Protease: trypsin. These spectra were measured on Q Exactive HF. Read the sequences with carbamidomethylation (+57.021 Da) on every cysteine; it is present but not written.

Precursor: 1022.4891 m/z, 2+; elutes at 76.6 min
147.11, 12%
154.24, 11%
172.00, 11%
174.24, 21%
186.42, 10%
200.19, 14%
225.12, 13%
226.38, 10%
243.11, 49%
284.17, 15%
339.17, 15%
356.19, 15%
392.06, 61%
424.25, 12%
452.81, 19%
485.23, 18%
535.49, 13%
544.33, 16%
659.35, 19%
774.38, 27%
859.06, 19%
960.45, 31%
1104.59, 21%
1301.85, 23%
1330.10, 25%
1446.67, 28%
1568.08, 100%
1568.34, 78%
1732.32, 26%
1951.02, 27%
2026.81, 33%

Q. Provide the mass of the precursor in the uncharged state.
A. Evaluating 2 × (m/z − 1.00728) gives 2042.964 Da.

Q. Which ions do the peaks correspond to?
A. y1+ +K at 147.11, y2+ +H at 284.17, y4+ +LF at 544.33, y5+ +D at 659.35, y6+ +D at 774.38, y7+ +W at 960.45, y11+ at 1446.67, b4+ at 485.23, b2-H2O+ at 225.12, b3-H2O+ at 339.17, int. INQ at 356.19

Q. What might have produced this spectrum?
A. (ac)-SINQLTQEQWDDLFHK
Reliability: 99%
Competing matches: none

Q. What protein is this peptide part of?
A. Fimbrin (FM, Q26574), residues 2 to 17; the same sequence is also encoded elsewhere (other genes: 1).

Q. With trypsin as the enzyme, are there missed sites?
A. None.